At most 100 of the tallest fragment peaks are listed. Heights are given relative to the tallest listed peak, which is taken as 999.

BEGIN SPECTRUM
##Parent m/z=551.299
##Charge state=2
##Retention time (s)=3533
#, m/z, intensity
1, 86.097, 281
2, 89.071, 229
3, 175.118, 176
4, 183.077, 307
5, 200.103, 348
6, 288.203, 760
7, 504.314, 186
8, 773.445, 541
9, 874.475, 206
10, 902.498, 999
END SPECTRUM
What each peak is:
ion	m/z
y1 +R	175.118
y2 +L	288.203
y7	773.445
y8 +E	902.498
b2 +AQ	200.103
b2-NH3	183.077
imm L/I	86.097
Candidate peptides:
* AQESGLIDLR [90%]
PTMs: none
Molecular formula: C46H80N14O17
Share of listed intensity explained: 85%
Bond coverage: 4 of 9
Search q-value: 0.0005
From protein: tRNA (guanine-N(1)-)-methyltransferase (trmD, A0A4Y4B5X7)

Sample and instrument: Derived from Microbacterium sp. Conditions of this sample: strain: Viu2A. Enzymatic digestion was performed using trypsin. Spectrometer: Q Exactive HF.